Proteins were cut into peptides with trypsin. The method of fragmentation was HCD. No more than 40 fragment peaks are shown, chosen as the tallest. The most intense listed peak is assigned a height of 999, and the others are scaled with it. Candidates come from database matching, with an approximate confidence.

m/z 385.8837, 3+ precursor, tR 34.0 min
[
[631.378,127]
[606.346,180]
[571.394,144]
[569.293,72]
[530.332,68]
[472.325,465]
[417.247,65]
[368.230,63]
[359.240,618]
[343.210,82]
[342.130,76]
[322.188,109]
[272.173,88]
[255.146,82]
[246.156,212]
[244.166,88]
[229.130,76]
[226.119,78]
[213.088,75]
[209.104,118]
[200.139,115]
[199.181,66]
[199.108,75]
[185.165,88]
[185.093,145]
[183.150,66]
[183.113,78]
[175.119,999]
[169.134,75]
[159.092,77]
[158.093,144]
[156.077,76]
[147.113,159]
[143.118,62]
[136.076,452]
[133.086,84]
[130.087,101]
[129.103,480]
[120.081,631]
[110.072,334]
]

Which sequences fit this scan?
DPEDKVILAR, probability 99%

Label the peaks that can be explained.
y1-NH3 = 158.093 | y1 = 175.119 | a2 = 185.093 | b2 = 213.088 | y2-NH3 = 229.130 | y2 = 246.156 | b3 = 342.130 | y3 = 359.240 | y4 = 472.325 | internal-PEDKV = 569.293 | y5 = 571.394

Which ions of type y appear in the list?
y1, y2, y3, y4 and y5.

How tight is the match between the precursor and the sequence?
Taking 385.8838 as the calculated m/z, the error equals -0.2 ppm.

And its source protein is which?
Transmembrane emp24 domain-containing protein 9 (TMED9, Q9BVK6, Homo sapiens), residues 91 to 100.

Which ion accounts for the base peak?
m/z 175.119 is y1: the last residue (R), charge 1+.